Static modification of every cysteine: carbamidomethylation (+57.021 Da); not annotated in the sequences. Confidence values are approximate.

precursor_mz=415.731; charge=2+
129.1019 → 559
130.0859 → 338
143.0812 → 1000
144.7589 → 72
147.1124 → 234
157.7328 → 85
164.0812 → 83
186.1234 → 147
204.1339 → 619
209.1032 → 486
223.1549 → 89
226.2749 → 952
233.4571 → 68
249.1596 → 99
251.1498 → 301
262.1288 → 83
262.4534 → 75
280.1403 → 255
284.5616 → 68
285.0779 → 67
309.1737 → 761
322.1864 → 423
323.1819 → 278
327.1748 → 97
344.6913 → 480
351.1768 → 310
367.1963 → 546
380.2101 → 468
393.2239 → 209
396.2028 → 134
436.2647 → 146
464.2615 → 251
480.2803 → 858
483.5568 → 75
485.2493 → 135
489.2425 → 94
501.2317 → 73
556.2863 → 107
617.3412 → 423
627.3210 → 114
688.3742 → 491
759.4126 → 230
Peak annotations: 143.08 b_2; 480.28 y_4; 309.17 y_5²⁺; 204.13 y_2; 129.10 y_1-H2O; 367.20 y_3; 688.37 y_6; 209.10 internal AH; 344.69 y_6²⁺; 380.21 y_7²⁺; 322.19 internal AHL; 617.34 y_5; 130.09 y_1-NH3; 351.18 b_4; 251.15 internal HL; 323.18 a_4; 280.14 internal AAH; 464.26 b_5; 147.11 y_1; 759.41 y_7; 393.22 internal AAHL; 186.12 a_3; 436.26 a_5; 485.25 internal AHLY; 627.32 b_6; 223.15 internal HL-CO
Possible peptides:
* AAAHLYGK (0.99)
Bond coverage: 7 of 7
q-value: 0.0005
Species: Chlamydomonas reinhardtii
Precursor neutral mass: 829.447 Da

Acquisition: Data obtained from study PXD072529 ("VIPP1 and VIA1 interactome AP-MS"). The study's record names Synechocystis sp. PCC 6803 and Chlamydomonas reinhardtii. Recorded for this sample: extract: co-immunoprecipitation eluate, in-gel trypsin digest. Proteins were digested with trypsin. Ions fragmented via HCD.